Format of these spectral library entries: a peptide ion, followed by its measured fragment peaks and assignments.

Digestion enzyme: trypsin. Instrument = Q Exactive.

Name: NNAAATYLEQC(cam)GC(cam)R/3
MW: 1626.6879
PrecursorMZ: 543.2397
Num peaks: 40
101.071 16 Imm-Q
102.056 37 Imm-E
110.072 29
115.087 10
120.082 16
129.066 25
129.103 46
130.087 30
133.044 21 Imm-C(cam)
136.077 100 Imm-Y
141.103 17
147.113 47
155.119 19
158.093 14 y1-NH3
175.119 41 y1
183.113 30
183.149 19
200.140 83
211.145 13
212.067 14 b2-NH3
215.139 11
228.136 17
229.094 32 b2
240.098 14
260.196 9
297.156 11
300.132 22 b3
335.150 10 y2
357.251 49
371.170 10 b4
384.188 12
392.172 42 y3
445.304 11
552.205 47 y4
663.231 27 y5-NH3
680.263 51 y5
809.307 56 y6
857.506 13
858.479 22
922.387 11 y7
Conf.: very high

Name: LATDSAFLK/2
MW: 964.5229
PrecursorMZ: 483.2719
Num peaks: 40
110.072 38
120.081 100 Imm-F
129.103 34 y1-H2O
130.086 18 y1-NH3
133.043 7
136.076 13
143.118 4
147.113 27 y1
157.134 42 a2
169.134 11
175.119 25
185.129 13 b2
203.103 4
217.081 9
219.149 5
233.165 41
256.094 5 internal DSA-H2O
257.139 6
260.198 17 y2
261.160 11
274.103 6 internal DSA
285.135 14
286.104 5 internal TDS-H2O
304.113 5 internal TDS
306.145 12 internal SAF
325.188 6
333.086 5
357.139 13
375.150 7 internal ATDS
407.269 15 y3
491.240 38
522.217 4
565.334 13 y5
606.266 22
669.333 15
680.355 8 y6
692.339 6
705.335 42
781.406 19 y7
852.424 24
Conf.: very high

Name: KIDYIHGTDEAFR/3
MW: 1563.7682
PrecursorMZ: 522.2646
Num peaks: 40
110.072 100 Imm-H
120.081 18 Imm-F
129.103 52
130.086 5
136.076 42 Imm-Y
147.113 7
158.092 7 y1-NH3
171.113 5
173.129 17
175.119 32 y1
183.114 7
187.108 10
195.088 9 internal HG
197.165 18
199.181 7
201.123 10
223.156 6
229.118 8 internal ID
251.103 13 internal DY-CO
257.161 5
279.097 8 internal DY
286.141 6
298.140 10
302.134 11
305.161 7 y2-NH3
316.149 17
373.171 10
393.224 7 y3
446.273 18
559.358 25
630.393 61
637.294 6 y5
729.460 34
738.333 9
795.361 59 y7
844.493 43
914.411 14 y8-H2O
931.524 40
932.397 18
932.421 25 y8
Conf.: very high

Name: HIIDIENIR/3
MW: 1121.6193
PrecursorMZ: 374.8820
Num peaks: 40
102.050 27
110.072 67 Imm-H
112.088 3 Imm-R-NH3
116.071 6
138.067 8
155.118 4
158.093 12 y1-NH3
166.087 3
175.120 50 y1
178.134 20
183.113 6
200.140 16 internal NI-CO
201.124 3
206.130 4
223.156 100 a2
226.083 7 internal EN-H2O
228.136 4 internal NI
229.167 4
244.093 6 internal EN
251.151 71 b2
271.177 9 y2-NH3
288.204 20 y2
294.146 6
311.172 3
311.219 6
336.240 7 a3
342.201 4 internal IID
346.225 29 b3-H2O
364.235 16 b3
366.179 5
368.192 4
385.220 17 y3-NH3
402.246 56 y3
413.215 5
479.263 80 b4
513.280 31 y4-H2O
514.275 5
531.290 43 y4
564.352 6 a5
592.348 5 b5
Conf.: very high

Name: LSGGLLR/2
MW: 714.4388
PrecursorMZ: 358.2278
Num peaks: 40
102.054 20
115.087 9
120.081 4
129.102 84
130.087 20
147.113 28
173.129 21 a2
175.119 18 y1
183.149 12
199.181 7
201.124 7 b2
206.162 4
210.160 8
211.144 5
230.150 7 a3
242.186 13
248.161 18
254.150 10
256.166 9
260.197 3
271.176 6 y2-NH3
288.203 5 y2
293.223 4
323.244 9
324.227 3
335.193 7
341.256 23
353.218 23
374.201 6
392.214 29
410.313 27
438.307 12
458.307 4 y4
466.302 4
503.250 18
515.329 54 y5
521.257 19
602.363 100 y6
649.441 7
731.389 14
Conf.: very high